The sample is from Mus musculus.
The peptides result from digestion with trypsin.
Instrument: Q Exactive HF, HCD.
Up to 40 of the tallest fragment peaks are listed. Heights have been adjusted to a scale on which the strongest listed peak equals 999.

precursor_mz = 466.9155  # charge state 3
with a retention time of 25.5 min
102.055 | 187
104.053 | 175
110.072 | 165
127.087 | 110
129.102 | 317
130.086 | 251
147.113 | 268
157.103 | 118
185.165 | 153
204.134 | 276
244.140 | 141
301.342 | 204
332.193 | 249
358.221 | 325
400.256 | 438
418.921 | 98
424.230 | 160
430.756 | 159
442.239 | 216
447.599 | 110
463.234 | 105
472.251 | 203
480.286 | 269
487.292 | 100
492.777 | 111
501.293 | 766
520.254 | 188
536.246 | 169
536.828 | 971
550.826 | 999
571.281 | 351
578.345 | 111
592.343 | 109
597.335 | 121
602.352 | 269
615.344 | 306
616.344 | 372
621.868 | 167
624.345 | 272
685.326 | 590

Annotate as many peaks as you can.
ion	m/z
y1	147.113
y2	204.134
y4	400.256
y6	615.344
b2	244.140
b4	442.239
b5	571.281
b6	685.326
y1-H2O	129.102
y1-NH3	130.086
y6-H2O	597.335
b4-H2O	424.230
E immonium	102.055

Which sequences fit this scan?
RSPTENVNTPVGK
Probability correct: 0.99

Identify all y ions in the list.
y1, y2, y4 and y6.

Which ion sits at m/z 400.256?
It is y4 at m/z 400.256: the last 4 residues (PVGK), charge 1+.

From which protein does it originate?
MAP kinase-activating death domain protein (Madd, Q80U28), residues 1057 to 1069.